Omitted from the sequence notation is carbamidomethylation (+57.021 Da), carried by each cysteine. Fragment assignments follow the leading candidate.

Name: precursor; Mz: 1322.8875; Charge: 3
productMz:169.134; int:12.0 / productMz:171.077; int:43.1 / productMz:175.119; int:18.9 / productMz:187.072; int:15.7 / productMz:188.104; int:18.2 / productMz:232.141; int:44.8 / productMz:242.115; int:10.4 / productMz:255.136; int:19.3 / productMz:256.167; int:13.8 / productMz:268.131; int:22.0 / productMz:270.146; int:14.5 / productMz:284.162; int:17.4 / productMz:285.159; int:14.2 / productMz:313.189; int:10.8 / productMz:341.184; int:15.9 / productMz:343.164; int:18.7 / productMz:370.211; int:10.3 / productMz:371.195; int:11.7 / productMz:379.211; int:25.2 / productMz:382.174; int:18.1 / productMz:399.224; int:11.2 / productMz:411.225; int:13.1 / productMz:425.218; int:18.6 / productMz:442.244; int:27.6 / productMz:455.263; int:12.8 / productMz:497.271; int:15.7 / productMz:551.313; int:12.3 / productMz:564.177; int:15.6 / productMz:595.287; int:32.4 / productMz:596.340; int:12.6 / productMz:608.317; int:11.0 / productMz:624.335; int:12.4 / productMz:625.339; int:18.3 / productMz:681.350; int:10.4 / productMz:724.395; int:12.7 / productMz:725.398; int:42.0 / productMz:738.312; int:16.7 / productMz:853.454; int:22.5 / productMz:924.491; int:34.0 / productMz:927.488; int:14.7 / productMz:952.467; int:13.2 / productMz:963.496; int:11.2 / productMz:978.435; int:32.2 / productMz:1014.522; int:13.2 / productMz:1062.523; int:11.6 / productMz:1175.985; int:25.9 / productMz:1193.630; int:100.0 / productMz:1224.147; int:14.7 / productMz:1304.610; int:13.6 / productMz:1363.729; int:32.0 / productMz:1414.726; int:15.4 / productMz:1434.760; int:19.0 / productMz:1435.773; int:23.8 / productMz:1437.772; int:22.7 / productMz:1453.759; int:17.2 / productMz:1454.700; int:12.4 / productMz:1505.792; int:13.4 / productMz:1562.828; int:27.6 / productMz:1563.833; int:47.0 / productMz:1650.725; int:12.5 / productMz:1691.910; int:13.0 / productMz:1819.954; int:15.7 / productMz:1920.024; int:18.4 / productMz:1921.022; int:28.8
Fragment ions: 175.119 y1 +R, 232.141 y2 +G, 379.211 y3 +F, 595.287 y5 +TN(deam), 978.435 y10, 1650.725 y16, 1175.985 y22++
Peptide call: IECQDVLDCADPVTPPGECCPVCSQTPGGGN(deam)TN(deam)FGR, tentative
Neutral mass: 3965.641 Da

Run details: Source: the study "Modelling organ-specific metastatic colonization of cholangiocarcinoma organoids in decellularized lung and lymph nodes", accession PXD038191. Organism: Homo sapiens. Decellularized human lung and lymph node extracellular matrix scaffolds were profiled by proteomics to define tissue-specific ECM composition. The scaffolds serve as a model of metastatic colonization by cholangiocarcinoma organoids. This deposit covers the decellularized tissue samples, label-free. Sample details: material: decellularized lung tissue. The protease used was trypsin. Data were collected with HCD fragmentation on Orbitrap Fusion Lumos.